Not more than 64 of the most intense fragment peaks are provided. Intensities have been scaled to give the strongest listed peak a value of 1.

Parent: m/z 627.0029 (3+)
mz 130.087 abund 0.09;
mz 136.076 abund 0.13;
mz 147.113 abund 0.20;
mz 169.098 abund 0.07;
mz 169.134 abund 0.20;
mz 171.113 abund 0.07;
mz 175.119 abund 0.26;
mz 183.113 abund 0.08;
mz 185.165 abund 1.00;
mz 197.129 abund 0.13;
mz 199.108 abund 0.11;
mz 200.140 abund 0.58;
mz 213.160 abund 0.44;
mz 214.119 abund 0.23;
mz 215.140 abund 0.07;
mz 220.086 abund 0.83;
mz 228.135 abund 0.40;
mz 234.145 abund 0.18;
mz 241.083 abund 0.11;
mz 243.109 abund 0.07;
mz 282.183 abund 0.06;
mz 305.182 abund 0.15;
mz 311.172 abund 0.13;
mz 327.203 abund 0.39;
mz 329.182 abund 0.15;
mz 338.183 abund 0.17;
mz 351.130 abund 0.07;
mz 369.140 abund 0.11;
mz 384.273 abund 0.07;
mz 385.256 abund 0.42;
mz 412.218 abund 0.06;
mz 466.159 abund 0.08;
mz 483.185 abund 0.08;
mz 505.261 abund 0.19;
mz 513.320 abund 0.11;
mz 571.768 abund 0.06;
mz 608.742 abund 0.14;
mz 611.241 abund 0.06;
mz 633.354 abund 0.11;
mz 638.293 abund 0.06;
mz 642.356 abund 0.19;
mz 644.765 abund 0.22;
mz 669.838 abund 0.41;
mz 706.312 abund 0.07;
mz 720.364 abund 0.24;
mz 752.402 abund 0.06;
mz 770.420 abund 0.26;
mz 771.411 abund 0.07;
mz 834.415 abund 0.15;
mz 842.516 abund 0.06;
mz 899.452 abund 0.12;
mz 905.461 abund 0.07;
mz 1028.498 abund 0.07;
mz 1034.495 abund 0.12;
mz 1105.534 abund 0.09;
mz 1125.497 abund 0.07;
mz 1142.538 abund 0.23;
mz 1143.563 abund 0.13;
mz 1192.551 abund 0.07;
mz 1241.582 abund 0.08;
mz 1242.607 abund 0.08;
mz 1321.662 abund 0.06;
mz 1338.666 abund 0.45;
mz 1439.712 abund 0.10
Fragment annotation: y1 +K (147.113), y2 +S (234.145), y3 +A (305.182), y5 +AE (505.261), y6 +K (633.354), y7 +H (770.420), y8 +E (899.452), y9 +E (1028.498), y10 +N (1142.538), y10++ (571.768), y12 +PV (1338.666), y12++ (669.838), y13 +T (1439.712), y13++ (720.364), b2 +IV (213.160), b3 +N (327.203), y1-NH3 (130.087), y7-H2O (752.402), y10-NH3 (1125.497), a2 (185.165), PV-CO internal (169.134), TP-CO internal (171.113), PV internal (197.129), TP internal (199.108), KA internal (200.140), VN internal (214.119), IT internal (215.140), NI internal (228.135), PVN internal (311.172), NIT internal (329.182), TPVN internal (412.218), PVNEEH internal (706.312)
Proposed sequence: IVNITPVNEEHKAEASK (very strong, 99%)
Formula: C81H135N23O28 | Share of listed intensity explained: 62% | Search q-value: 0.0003 | Source protein: Membrane associated histidine-rich protein 2 (PF3D7_1353200, Q8IDG8) | Measured neutral mass: 1877.987 Da | Order taken from the database: I1-V2, P6-V7, A13-E14

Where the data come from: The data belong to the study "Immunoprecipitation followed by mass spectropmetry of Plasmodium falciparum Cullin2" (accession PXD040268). Sample: Plasmodium falciparum 3D7. Sample conditions: material: asexual blood-stage parasites (saponin-isolated); genotype: PfCullin-2-cDDHA knock-in (HA-tagged); treatment: bait PfCullin-2-HA; extract: anti-HA immunoprecipitate. The protease here was trypsin. Recorded with HCD fragmentation (instrument: Q Exactive HF).